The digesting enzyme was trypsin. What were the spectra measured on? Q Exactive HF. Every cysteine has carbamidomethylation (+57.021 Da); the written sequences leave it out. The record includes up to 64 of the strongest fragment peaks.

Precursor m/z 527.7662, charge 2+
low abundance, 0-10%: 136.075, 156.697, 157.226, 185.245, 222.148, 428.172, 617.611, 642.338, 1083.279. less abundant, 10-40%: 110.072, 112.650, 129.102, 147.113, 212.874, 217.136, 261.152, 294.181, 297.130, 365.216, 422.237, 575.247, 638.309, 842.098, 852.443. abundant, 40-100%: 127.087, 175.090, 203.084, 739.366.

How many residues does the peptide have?
Number of residues: 10.

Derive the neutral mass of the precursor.
M = (m/z − 1.00728) × 2 = 1053.518 Da.

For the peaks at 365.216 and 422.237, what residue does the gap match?
Observed difference: 57.021. Matching residue: glycine (G). Residue mass: 57.021.

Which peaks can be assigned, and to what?
147.113,y(1)
294.181,y(2)
365.216,y(3)
422.237,y(4)
638.309,y(6)
739.366,y(7)
852.443,y(8)
203.084,b(2)
129.102,y(1)-H2O
175.090,a(2)

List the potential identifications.
AMITSEGAFK (0.99)

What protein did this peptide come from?
MntC (mntC, Q8VQS9, Staphylococcus aureus), residues 204 to 213; it is shared, with other genes numbering 1.